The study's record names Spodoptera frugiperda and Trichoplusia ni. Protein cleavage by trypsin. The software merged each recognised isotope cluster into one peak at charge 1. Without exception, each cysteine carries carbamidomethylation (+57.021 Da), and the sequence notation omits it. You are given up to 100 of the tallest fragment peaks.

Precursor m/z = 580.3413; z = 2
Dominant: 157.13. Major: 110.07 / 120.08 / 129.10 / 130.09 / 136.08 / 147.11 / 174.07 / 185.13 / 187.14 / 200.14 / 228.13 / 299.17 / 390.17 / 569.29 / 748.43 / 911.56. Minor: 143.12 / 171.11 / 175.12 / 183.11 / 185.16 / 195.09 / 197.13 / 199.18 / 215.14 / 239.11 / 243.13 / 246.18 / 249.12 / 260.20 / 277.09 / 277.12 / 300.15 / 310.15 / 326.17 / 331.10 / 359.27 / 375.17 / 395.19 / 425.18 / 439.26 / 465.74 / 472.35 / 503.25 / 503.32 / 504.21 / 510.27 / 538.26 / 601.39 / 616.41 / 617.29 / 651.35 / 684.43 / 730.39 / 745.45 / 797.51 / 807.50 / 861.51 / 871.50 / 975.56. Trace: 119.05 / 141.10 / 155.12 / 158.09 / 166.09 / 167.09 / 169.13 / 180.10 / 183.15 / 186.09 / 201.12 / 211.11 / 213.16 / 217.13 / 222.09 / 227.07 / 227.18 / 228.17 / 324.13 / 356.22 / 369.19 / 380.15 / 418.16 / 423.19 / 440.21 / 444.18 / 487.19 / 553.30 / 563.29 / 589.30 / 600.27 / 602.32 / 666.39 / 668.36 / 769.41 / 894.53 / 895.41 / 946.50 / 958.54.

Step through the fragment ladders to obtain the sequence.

For precursor m/z 580.3413 and charge 2+: neutral mass 1158.668 Da.

y series read C-terminus first; origin at water plus a proton (19.018):
y1 147.11: +128.09 = K
y2 246.18: +99.07 = V
y3 359.27: +113.09 = L/I
y4 472.35: +113.08 = L/I
y5 601.39: +129.04 = E
y6 748.43: +147.04 = M(+15.99)
y7 861.51: +113.08 = L/I
y8 975.56: +114.05 = N
Difference between MH+ and the last y ion: 184.12 = a gap, perhaps A + L/I

Here is the b series, read from the N-terminus and starting from a proton (1.007):
b2 185.13: +184.12 = a gap, perhaps A + L/I
b3 299.17: +114.04 = N

The steps fix [gap 184.12]NLM(+15.99)ELLVK, where a mass stands for residues that they leave open. Mass does not tell L from I, so L stands for either.

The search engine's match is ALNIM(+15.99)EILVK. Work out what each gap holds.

Gap 184.12 -> AL (184.121)
The whole peptide comes to 1158.668 Da, against 1158.668 measured.

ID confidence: 99%
Assigned peaks: 147.11: y(1) +K; 246.18: y(2) +V; 359.27: y(3) +L; 472.35: y(4) +I; 601.39: y(5) +E; 748.43: y(6) +M(+15.99); 861.51: y(7) +I; 975.56: y(8) +N; 185.13: b(2) +AL; 299.17: b(3) +N; 129.10: y(1)-H2O; 130.09: y(1)-NH3; 228.17: y(2)-H2O; 684.43: y(6)-CH4SO; 797.51: y(7)-CH4SO; 911.56: y(8)-CH4SO; 157.13: a(2); 356.22: EIL internal; 375.17: NIM(+15.99) internal; 390.17: IM(+15.99)E internal; 503.25: IM(+15.99)EI internal; 504.21: NIM(+15.99)E internal